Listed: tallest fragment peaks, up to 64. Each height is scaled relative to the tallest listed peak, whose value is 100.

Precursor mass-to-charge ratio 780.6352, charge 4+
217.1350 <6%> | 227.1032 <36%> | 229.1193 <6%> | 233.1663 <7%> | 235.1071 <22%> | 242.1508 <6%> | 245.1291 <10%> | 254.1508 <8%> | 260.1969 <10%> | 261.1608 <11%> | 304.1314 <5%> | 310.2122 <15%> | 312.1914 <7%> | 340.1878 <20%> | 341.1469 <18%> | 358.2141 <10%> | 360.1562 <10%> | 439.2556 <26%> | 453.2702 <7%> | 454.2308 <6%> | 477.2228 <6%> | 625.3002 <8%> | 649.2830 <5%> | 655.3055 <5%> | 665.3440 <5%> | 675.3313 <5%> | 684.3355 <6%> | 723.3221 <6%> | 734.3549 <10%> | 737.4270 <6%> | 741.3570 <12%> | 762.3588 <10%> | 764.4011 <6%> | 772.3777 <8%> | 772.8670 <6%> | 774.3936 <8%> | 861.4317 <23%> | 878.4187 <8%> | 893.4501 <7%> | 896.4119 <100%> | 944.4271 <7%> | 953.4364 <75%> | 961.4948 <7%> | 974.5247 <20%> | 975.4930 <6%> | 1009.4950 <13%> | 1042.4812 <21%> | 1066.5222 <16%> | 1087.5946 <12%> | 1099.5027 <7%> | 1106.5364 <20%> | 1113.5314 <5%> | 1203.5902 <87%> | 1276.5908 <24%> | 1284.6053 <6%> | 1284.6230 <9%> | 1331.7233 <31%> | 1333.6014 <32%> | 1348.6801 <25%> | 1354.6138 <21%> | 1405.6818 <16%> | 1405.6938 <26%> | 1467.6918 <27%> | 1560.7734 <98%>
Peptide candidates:
  YASIC(cam)QM(ox)HGIVPIVEPEILPDGDH(cam)DLK - 25%
  YASIC(cam)QM(ox)HGIVPIVEPEILPDGD(cam)HDLK - 5%
  YASIC(cam)QM(ox)HGIVPIVEPEILPDGDHD(cam)LK - 5%
  another sequence or form - 65%
Localization is not certain.
Neutral mass: 3118.512 Da
Ions assigned (top candidate): y2 +LK 260.1969, y5 +DH(cam)D 684.3355, y6 +G 741.3570, y8 +PD 953.4364, y8²⁺ 477.2228, y9 +L 1066.5222, y12 +PEI 1405.6938, b2 +YA 235.1071, b6 723.3221, b11 1276.5908, b3-H2O 304.1314

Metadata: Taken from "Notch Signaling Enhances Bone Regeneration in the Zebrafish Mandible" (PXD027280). Taxon: Danio rerio. Sample conditions: material: regenerating mandible tissue. Protease: trypsin. Analysis was carried out on Q Exactive HF. The peak lists were processed by MaxQuant, which moves fragments of known charge to their 1+ m/z.